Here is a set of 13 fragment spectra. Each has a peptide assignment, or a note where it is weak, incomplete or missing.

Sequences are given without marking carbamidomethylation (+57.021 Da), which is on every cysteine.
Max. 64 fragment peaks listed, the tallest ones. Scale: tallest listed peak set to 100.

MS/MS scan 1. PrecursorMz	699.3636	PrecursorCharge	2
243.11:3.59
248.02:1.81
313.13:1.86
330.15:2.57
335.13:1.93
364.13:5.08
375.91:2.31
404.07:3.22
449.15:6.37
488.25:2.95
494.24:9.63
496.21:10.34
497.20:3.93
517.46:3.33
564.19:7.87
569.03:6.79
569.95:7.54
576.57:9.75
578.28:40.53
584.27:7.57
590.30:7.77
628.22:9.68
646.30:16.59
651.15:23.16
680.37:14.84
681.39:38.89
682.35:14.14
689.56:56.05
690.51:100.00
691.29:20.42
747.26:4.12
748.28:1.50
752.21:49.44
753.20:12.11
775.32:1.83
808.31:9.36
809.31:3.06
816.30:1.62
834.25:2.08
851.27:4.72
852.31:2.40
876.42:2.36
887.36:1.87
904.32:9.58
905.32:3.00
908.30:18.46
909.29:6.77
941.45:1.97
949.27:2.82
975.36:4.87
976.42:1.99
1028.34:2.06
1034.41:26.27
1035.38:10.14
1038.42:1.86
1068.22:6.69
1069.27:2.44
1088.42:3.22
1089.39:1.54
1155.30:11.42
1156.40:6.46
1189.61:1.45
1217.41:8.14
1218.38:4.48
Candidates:
  NSR[+6.0201]PEANEALER[+6.0201] (very high)
Molecular formula: C43[13C]12H92N20O22
Calculated monoisotopic mass: 1396.7098 Da
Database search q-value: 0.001
Organism: Homo sapiens
Measured neutral mass: 1396.713 Da
Stretches of unproven order: N1-R3, P4-E5, A6-N7
Labelled peaks: b3+ (364.13) | y4+ (494.24) | b5+ (590.30) | p-H2O++ (690.51) | a7+ (747.26) | b7+ (775.32) | y7+ (808.31) | y7+ isotope (809.31) | a8+ (876.42) | b8+ (904.32) | b8+ isotope (905.32) | b9+ (975.36) | b9+ isotope (976.42) | y9+ (1034.41) | y9+ isotope (1035.38) | b10+ (1088.42) | b10+ isotope (1089.39) | b11+ (1217.41) | b11+ isotope (1218.38)

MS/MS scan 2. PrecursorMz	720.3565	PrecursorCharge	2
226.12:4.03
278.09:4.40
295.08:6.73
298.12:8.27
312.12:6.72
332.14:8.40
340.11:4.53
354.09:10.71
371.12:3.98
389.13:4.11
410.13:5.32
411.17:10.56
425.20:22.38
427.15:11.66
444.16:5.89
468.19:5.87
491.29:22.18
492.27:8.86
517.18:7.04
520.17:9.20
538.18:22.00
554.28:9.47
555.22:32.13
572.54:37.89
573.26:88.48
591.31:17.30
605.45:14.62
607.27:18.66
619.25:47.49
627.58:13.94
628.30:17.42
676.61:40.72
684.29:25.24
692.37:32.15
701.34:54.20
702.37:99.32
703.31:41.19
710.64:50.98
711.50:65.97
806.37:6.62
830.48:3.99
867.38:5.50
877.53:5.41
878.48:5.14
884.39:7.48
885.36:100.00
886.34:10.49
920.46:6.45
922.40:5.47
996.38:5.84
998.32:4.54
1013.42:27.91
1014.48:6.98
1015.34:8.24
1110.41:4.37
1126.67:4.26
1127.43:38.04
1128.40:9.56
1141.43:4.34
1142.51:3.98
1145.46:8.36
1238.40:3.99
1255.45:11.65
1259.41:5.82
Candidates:
  SPQNQYPAELMR[+6.0201] (very high)
Molecular formula: C55[13C]6H96N18O20S
Calculated monoisotopic mass: 1438.6970 Da
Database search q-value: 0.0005
Organism: Homo sapiens
Measured neutral mass: 1438.698 Da
Stretches of unproven order: Y6-A8
Labelled peaks: y2+ (312.12) | b4-NH3+ (410.13) | y3+ (425.20) | b4+ (427.15) | b5-NH3+ (538.18) | y4+ (554.28) | b5+ (555.22) | y5-H2O+ (607.27) | y10++ (628.30) | y11++ (676.61) | p-H2O++ (711.50) | y7-H2O+ (867.38) | y7+ (885.36) | b8+ (886.34) | y8-NH3+ (996.38) | b9-NH3+ (998.32) | y8+ (1013.42) | y8+ isotope (1014.48) | b9+ (1015.34) | y9+ (1127.43) | y10+ (1255.45) | b11+ (1259.41)

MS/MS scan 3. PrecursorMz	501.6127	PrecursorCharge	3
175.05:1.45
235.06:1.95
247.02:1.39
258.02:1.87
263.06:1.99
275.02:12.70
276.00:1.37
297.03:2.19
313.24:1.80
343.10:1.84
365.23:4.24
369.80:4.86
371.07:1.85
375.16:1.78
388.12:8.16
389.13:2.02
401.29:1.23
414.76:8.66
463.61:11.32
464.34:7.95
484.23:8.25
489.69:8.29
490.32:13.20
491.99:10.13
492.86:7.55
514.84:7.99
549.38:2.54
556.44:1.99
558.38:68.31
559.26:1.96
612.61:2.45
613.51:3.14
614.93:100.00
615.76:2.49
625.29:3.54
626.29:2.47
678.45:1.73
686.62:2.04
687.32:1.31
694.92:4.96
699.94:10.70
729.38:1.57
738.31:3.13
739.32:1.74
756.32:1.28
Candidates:
  NCISTVVHQGLIR[+6.0201] (very high)
Molecular formula: C57[13C]6H109N21O19S
Calculated monoisotopic mass: 1501.8131 Da
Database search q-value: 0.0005
Organism: Homo sapiens
Measured neutral mass: 1501.816 Da
Stretches of unproven order: T5-V6, H8-R13
Labelled peaks: b2+ (275.02) | y6++ (365.23) | b3+ (388.12) | b3+ isotope (389.13) | y7++ (414.76) | y12+++ (463.61) | y9++ (514.84) | y10++ (558.38) | y11++ (614.93) | y12++ (694.92)

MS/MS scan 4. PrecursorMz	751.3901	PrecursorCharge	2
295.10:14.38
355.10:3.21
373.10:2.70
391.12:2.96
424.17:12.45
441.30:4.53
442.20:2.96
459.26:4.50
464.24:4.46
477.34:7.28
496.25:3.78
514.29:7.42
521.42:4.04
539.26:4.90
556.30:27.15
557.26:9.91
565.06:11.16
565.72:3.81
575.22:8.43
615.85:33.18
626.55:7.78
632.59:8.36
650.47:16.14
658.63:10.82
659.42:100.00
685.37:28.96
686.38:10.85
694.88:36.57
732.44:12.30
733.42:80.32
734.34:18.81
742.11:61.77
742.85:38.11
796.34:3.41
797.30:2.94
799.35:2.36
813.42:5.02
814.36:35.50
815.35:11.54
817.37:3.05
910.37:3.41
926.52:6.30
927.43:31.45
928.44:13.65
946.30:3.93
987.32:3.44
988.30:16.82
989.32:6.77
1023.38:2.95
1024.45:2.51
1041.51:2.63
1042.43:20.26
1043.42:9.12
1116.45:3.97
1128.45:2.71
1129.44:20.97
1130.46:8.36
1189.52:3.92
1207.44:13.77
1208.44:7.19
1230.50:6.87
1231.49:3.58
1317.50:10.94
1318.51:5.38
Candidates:
  LASTSDIEEK[+4.0251]ENR[+6.0201] (very high)
Molecular formula: C54[13C]6H98[2H]4N18O26
Calculated monoisotopic mass: 1500.7665 Da
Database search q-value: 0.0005
Organism: Homo sapiens
Measured neutral mass: 1500.766 Da
Stretches of unproven order: N12-R13
Labelled peaks: y2+ (295.10) | b4-H2O+ (355.10) | b4+ (373.10) | y3+ (424.17) | y7++ (464.24) | y4-NH3+ (539.26) | y4+ (556.30) | y4+ isotope (557.26) | b6+ (575.22) | y10++ (615.85) | y11-H2O++ (650.47) | y11++ (659.42) | y5+ (685.37) | y5+ isotope (686.38) | y12++ (694.88) | p-H2O++ (742.11) | y6-H2O+ (796.34) | b8-H2O+ (799.35) | y6+ (814.36) | y6+ isotope (815.35) | b8+ (817.37) | y7-NH3+ (910.37) | y7+ (927.43) | y7+ isotope (928.44) | b9+ (946.30) | y8+ (1042.43) | y8+ isotope (1043.42) | y9+ (1129.44) | y9+ isotope (1130.46) | b11-H2O+ (1189.52) | b11+ (1207.44) | b11+ isotope (1208.44) | y10+ (1230.50) | y10+ isotope (1231.49) | y11+ (1317.50) | y11+ isotope (1318.51)

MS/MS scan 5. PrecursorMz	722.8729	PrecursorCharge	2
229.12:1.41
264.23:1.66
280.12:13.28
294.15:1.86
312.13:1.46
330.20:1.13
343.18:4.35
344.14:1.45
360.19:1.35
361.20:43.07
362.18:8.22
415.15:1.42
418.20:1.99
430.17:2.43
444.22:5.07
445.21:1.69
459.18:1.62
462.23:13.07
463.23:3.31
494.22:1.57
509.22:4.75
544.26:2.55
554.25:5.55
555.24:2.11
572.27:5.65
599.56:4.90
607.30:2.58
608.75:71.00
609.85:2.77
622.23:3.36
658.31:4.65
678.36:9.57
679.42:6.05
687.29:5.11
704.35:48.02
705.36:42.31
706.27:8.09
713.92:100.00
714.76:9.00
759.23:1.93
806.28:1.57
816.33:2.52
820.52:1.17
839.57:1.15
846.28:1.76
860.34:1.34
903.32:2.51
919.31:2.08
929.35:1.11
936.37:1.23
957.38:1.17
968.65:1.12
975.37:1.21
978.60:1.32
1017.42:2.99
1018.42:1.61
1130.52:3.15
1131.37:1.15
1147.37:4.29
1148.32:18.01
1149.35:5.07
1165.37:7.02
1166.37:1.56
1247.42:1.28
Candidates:
  QWLNSGHINDVR[+6.0201] (very high)
Molecular formula: C56[13C]6H95N21O19
Calculated monoisotopic mass: 1443.7314 Da
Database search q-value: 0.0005
Organism: Homo sapiens
Measured neutral mass: 1443.731 Da
Stretches of unproven order: Q1-W2, G6-H7, N9-D10, V11-R12
Labelled peaks: y2+ (280.12) | y4+ (509.22) | y5+ (622.23) | a6+ (658.31) | p-H2O++ (713.92) | y7+ (816.33) | y8+ (903.32) | b8-NH3+ (919.31) | y9+ (1017.42) | y9+ isotope (1018.42) | y10+ (1130.52) | y10+ isotope (1131.37) | b10-H2O+ (1147.37) | b10-NH3+ (1148.32) | b10-NH3+ isotope (1149.35) | b10+ (1165.37) | b10+ isotope (1166.37)

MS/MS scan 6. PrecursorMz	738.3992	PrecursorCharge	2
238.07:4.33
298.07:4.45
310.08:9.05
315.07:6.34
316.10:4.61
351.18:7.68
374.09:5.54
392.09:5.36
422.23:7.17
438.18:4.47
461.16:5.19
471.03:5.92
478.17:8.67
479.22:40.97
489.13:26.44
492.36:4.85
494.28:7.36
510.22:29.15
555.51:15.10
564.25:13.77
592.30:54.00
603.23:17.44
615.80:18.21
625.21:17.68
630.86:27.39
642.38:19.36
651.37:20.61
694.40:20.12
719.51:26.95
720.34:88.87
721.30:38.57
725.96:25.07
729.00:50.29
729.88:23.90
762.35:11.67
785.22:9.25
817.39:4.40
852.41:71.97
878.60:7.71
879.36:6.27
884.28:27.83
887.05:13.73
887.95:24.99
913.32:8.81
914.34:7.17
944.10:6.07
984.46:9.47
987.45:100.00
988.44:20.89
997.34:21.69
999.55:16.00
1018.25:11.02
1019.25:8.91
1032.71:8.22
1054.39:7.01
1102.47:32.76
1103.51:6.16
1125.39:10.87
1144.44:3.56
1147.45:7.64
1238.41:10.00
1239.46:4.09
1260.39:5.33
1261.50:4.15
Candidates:
  SSAQDPQAVLGALGR[+6.0201] (very high)
Molecular formula: C55[13C]6H104N20O22
Calculated monoisotopic mass: 1474.7835 Da
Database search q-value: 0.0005
Organism: Homo sapiens
Measured neutral mass: 1474.784 Da
Stretches of unproven order: P6-Q7, G14-R15
Labelled peaks: y2+ (238.07) | y3+ (351.18) | b4+ (374.09) | y4+ (422.23) | b5-H2O+ (471.03) | y5+ (479.22) | b5+ (489.13) | y10++ (494.28) | y6+ (592.30) | y12++ (615.80) | y13-H2O++ (642.38) | y13++ (651.37) | p-H2O++ (729.00) | y8+ (762.35) | b8+ (785.22) | b9+ (884.28) | y10+ (987.45) | y10+ isotope (988.44) | b10+ (997.34) | b11+ (1054.39) | y11+ (1102.47) | y11+ isotope (1103.51) | b12+ (1125.39) | b13+ (1238.41) | b13+ isotope (1239.46)

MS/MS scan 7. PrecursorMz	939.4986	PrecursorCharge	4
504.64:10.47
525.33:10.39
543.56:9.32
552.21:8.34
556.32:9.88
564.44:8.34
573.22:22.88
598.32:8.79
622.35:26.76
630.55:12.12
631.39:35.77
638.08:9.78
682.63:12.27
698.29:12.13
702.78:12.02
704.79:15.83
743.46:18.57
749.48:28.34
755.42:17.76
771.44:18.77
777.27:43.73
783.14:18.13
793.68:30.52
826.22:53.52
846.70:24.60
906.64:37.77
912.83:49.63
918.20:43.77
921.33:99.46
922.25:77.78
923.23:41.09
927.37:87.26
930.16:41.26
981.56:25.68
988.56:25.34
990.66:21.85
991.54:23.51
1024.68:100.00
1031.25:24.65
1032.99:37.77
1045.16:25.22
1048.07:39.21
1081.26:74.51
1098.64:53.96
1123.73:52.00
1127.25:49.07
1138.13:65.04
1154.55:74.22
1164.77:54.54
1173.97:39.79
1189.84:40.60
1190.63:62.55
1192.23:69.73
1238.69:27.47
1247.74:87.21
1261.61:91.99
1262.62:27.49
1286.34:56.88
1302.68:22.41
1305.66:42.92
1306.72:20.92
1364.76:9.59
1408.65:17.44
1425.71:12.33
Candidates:
  R[+6.0201]VYATILNAGTNTDGFK[+4.0251]EQGVTFPSGDIQEQLIR[+6.0201] (high)
Molecular formula: C152[13C]12H256[2H]4N46O54
Calculated monoisotopic mass: 3753.9667 Da
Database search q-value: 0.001
Organism: Homo sapiens
Measured neutral mass: 3753.965 Da
Stretches of unproven order: R1-E18, Q19-V21, S25-G26, I28-R34
Labelled peaks: y11++ (631.39) | y12++ (704.79) | y13++ (755.42) | b26+++ (912.83) | b18++ (981.56) | b9-H2O+ (990.66) | b9-NH3+ (991.54) | b21++ (1123.73) | y10+ (1164.77) | b22++ (1173.97) | b23++ (1247.74) | y11+ (1261.61) | y11+ isotope (1262.62) | b13-NH3+ (1364.76) | y12+ (1408.65) | b27++ (1425.71)

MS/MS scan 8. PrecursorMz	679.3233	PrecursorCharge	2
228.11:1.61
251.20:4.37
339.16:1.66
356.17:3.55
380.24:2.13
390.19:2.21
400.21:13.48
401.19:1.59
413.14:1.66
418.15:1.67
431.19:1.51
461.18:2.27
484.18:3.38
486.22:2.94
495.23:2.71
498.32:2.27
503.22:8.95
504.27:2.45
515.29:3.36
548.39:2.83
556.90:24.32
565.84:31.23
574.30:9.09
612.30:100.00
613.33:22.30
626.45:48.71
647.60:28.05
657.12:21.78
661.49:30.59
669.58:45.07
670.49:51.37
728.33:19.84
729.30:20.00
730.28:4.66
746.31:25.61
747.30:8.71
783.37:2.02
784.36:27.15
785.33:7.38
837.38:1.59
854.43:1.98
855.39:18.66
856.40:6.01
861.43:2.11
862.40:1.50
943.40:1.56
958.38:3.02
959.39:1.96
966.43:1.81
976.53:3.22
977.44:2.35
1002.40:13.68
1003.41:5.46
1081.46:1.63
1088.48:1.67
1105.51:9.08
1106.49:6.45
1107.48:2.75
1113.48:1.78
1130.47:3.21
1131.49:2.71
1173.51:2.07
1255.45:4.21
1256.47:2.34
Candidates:
  INQM[+15.9949]ATAPDSQR[+10.0083] (very high)
Molecular formula: C47[13C]6H90N14[15N]4O21S
Calculated monoisotopic mass: 1356.6331 Da
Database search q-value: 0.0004
Organism: Homo sapiens
Measured neutral mass: 1356.632 Da
Stretches of unproven order: I1-N2, T6-A7, S10-Q11
Labelled peaks: b2+ (228.11) | b3-NH3+ (339.16) | b3+ (356.17) | y3+ (400.21) | y3+ isotope (401.19) | b4-NH3+ (486.22) | y4-NH3+ (498.32) | b4+ (503.22) | b4+ isotope (504.27) | y4+ (515.29) | y10-H2O++ (556.90) | y10++ (565.84) | b5+ (574.30) | y5+ (612.30) | y5+ isotope (613.33) | p-H2O++ (670.49) | b7-H2O+ (728.33) | b7-NH3+ (729.30) | b7-NH3+ isotope (730.28) | b7+ (746.31) | b7+ isotope (747.30) | y7+ (784.36) | y7+ isotope (785.33) | y8-H2O+ (837.38) | y8+ (855.39) | y8+ isotope (856.40) | b9+ (958.38) | b9+ isotope (959.39) | y9+ (1002.40) | y9+ isotope (1003.41) | y10+ (1130.47) | y10+ isotope (1131.49) | b11+ (1173.51)

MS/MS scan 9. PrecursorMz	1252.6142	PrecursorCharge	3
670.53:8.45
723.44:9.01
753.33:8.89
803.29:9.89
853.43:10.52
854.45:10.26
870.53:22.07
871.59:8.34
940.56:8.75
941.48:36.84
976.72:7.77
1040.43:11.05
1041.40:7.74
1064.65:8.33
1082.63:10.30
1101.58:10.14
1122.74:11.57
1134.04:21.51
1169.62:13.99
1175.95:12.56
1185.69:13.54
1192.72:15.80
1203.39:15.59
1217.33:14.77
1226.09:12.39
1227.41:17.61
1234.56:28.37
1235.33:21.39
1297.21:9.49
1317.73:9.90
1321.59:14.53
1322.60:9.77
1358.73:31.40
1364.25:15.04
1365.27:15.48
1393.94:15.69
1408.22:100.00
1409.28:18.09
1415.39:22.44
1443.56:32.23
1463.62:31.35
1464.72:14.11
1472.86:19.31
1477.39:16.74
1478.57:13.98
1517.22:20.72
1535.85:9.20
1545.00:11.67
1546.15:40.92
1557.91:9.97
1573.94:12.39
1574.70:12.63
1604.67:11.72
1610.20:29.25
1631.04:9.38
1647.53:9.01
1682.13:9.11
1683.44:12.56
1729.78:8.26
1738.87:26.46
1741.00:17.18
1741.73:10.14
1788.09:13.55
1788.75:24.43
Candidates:
  EASFEYLQNEGER[+6.0201]LLLEAMDELEVAFNNTNVR[+6.0201] (high)
Molecular formula: C150[13C]12H251N43O57S
Calculated monoisotopic mass: 3754.8187 Da
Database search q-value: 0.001
Organism: Homo sapiens
Measured neutral mass: 3754.821 Da
Stretches of unproven order: E1-N9, E10-L22, N27-T29
Labelled peaks: y6+ (723.44) | y7-NH3+ (853.43) | y7+ (870.53) | y7+ isotope (871.59) | y8+ (941.48) | y17-H2O++ (976.72) | y9+ (1040.43) | y9+ isotope (1041.40) | b9+ (1082.63) | y10+ (1169.62) | b23++ (1358.73) | b24++ (1408.22) | b25++ (1443.56) | b26++ (1517.22) | b29++ (1682.13) | b30++ (1738.87) | b31++ (1788.75)

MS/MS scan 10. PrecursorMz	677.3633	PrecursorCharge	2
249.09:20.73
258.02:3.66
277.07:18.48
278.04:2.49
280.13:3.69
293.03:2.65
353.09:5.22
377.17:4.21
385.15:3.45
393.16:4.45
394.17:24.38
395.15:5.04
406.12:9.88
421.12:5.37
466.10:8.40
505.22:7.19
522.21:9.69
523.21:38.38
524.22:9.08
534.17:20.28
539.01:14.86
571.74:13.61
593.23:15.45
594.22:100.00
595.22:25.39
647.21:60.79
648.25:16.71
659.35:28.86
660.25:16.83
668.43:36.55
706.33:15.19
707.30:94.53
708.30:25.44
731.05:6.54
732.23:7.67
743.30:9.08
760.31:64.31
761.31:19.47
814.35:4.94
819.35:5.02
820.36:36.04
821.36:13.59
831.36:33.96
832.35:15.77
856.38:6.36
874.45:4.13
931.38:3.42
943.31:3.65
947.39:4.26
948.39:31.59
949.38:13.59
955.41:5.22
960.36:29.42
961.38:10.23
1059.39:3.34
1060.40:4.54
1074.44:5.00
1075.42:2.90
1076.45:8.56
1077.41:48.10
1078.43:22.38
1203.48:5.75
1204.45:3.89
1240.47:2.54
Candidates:
  LYEQILAENEK[+4.0251] (very high)
Molecular formula: C60H92[2H]4N14O21
Calculated monoisotopic mass: 1352.7126 Da
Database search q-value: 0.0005
Organism: Homo sapiens
Measured neutral mass: 1352.712 Da
Stretches of unproven order: none
Labelled peaks: a2+ (249.09) | b2+ (277.07) | y2+ (280.13) | y3-NH3+ (377.17) | y3+ (394.17) | y3+ isotope (395.15) | b3+ (406.12) | y4-H2O+ (505.22) | y4+ (523.21) | y4+ isotope (524.22) | b4+ (534.17) | y5+ (594.22) | y5+ isotope (595.22) | b5+ (647.21) | b5+ isotope (648.25) | p-H2O++ (668.43) | y6+ (707.30) | y6+ isotope (708.30) | b6-NH3+ (743.30) | b6+ (760.31) | b6+ isotope (761.31) | b7-NH3+ (814.35) | y7+ (820.36) | y7+ isotope (821.36) | b7+ (831.36) | b7+ isotope (832.35) | y8-NH3+ (931.38) | b8-NH3+ (943.31) | y8+ (948.39) | y8+ isotope (949.38) | b8+ (960.36) | b8+ isotope (961.38) | y9-H2O+ (1059.39) | y9-NH3+ (1060.40) | b9+ (1074.44) | b9+ isotope (1075.42) | y9+ (1077.41) | y9+ isotope (1078.43) | b10+ (1203.48) | b10+ isotope (1204.45) | y10+ (1240.47)

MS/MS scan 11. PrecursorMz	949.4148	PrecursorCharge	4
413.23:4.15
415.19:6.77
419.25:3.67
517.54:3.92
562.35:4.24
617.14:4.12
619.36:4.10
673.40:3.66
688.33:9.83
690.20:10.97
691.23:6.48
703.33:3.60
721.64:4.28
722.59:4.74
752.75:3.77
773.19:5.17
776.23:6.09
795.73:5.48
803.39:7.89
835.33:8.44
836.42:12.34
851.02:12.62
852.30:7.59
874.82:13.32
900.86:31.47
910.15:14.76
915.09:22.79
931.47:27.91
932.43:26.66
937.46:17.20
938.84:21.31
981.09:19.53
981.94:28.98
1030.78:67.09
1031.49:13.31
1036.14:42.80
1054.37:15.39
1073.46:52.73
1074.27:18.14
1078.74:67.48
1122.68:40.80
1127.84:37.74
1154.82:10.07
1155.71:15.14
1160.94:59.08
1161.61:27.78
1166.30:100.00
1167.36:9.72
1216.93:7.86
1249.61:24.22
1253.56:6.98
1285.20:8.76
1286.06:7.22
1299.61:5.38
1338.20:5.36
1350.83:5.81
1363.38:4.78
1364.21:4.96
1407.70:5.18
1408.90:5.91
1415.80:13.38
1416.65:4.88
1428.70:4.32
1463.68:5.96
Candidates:
  [+26.0157]-SWDFGAFQSSSATDSSM[+15.9949]EEIFQHLMAYHQEASK (moderate)
  [+26.0157]-SWDFGAFQSSSATDSSMEEIFQHLM[+15.9949]AYHQEASK (very low)
The doubt is over which residue is modified.
Measured neutral mass: 3793.630 Da
Labelled peaks (first sequence): b3+ (415.19) | b5+ (619.36) | b6+ (690.20) | b6+ isotope (691.23) | b16-H2O++ (835.33) | y24+++ (915.09) | a8+ (937.46) | y16++ (981.09) | y27+++ (1036.14) | y17++ (1054.37) | y29+++ or b28+++ (1078.74) | y30+++ (1127.84) | y31+++ (1166.30) | y21++ (1249.61) | y22++ (1285.20) | y25++ (1415.80)

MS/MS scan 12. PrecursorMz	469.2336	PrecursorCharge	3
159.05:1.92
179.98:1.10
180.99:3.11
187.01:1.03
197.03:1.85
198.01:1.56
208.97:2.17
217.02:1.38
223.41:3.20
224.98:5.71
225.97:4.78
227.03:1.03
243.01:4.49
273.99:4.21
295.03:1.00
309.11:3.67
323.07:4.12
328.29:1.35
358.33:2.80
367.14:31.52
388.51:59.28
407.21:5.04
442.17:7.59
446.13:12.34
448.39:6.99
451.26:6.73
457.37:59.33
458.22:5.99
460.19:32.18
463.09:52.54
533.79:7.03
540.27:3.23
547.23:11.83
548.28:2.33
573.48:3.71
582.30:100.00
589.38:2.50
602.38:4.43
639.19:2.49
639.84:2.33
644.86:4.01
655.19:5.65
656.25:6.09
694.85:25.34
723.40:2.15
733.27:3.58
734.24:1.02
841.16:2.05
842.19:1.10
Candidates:
  QNPFWWTHQR[+6.0201] (very high)
Molecular formula: C60[13C]6H86N20O15
Calculated monoisotopic mass: 1404.6783 Da
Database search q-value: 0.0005
Organism: Homo sapiens
Measured neutral mass: 1404.679 Da
Stretches of unproven order: none
Labelled peaks: W immonium (159.05) | y1+ (180.99) | b2-H2O+ (224.98) | b2+ (243.01) | y2+ (309.11) | b3-NH3+ (323.07) | y5++ (367.14) | y8+++ (388.51) | y3+ (446.13) | y6++ (460.19) | p-H2O+++ (463.09) | y7++ (533.79) | y4+ (547.23) | y4+ isotope (548.28) | y8++ (582.30) | y9++ (639.19) | b5-H2O+ (655.19) | y5+ (733.27) | y5+ isotope (734.24)

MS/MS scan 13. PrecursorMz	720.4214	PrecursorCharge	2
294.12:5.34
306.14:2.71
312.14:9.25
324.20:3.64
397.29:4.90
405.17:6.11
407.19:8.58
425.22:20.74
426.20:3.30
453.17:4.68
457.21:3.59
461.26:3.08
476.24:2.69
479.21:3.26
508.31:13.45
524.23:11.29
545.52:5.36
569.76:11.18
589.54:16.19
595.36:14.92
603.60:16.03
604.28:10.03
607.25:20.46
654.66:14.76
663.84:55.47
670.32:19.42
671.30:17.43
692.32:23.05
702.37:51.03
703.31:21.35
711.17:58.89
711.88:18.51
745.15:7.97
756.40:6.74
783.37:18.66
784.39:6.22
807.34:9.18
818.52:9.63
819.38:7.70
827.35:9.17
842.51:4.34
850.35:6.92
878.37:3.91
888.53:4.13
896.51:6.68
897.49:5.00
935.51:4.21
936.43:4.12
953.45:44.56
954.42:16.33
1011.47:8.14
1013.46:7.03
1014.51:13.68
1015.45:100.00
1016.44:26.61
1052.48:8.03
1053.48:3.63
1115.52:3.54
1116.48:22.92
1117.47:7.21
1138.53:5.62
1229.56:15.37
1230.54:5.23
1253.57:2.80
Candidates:
  LPLTPVFEGLAFK[+8.0142] (very high)
Molecular formula: C65[13C]6H110N12[15N]2O17
Calculated monoisotopic mass: 1438.8315 Da
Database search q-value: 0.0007
Organism: Homo sapiens
Measured neutral mass: 1438.828 Da
Stretches of unproven order: P5-A11, F12-K13
Labelled peaks: b3-H2O+ (306.14) | b3+ (324.20) | a4+ (397.29) | b4-H2O+ (407.19) | b4+ (425.22) | b4+ isotope (426.20) | y9++ (508.31) | y12++ (663.84) | p-H2O++ (711.17) | y9+ (1015.45) | y9+ isotope (1016.44) | y10+ (1116.48) | y10+ isotope (1117.47) | b11+ (1138.53) | y11+ (1229.56) | y11+ isotope (1230.54)

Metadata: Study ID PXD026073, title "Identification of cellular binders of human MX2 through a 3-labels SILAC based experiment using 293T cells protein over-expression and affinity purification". The origin of the sample is Homo sapiens. Cleavage enzyme: trypsin. Spectra from LTQ Orbitrap Velos. The fragment scans are low resolution (about ±0.5 m/z).